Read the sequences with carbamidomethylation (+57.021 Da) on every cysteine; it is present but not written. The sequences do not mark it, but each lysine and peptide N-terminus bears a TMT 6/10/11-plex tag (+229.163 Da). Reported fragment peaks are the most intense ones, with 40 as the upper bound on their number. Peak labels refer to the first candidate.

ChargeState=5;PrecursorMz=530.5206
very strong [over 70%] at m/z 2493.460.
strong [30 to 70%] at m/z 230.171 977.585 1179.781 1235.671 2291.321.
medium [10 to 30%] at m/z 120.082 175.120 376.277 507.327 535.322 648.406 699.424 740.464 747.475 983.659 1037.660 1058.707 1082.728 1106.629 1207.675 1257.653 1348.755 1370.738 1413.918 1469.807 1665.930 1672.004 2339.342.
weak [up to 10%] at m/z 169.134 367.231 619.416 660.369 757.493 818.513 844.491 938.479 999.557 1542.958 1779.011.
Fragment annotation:
ion	m/z
y_1+ +K	376.28
y_4+ +PQR	757.49
y_6+ +LI	983.66
y_7+ +V	1082.73
y_8+ +P	1179.78
y_11+ +E[+21.9819]IV	1542.96
y_12+ +E	1672.00
b_5+	977.59
b_6+ +E	1106.63
b_7+ +E[+21.9819]	1257.65
b_8+ +I	1370.74
b_9+ +V	1469.81
b_11+ +PV	1665.93
b_12+ +L	1779.01
y_4-NH3+	740.46
internal PVLIPQ	648.41
F immonium	120.08
whole tag	230.17
Possible sequences:
- AGKFDEEIVPVLIPQRK + a sodium ion in place of a proton (+21.982 Da) (site open) [90%]
Neutral mass: 2647.567 Da

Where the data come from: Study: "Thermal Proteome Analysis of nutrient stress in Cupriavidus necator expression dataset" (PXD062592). The sample under study is from Cupriavidus necator H16. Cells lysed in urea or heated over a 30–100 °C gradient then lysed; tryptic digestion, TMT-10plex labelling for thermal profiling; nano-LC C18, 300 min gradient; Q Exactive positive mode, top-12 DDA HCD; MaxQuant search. Sample details: strain: H16; material: cells. The enzyme used for digestion was trypsin. The measurements were made on Q Exactive. Fragment peaks have been charge-reduced to 1+ wherever their charge could be determined.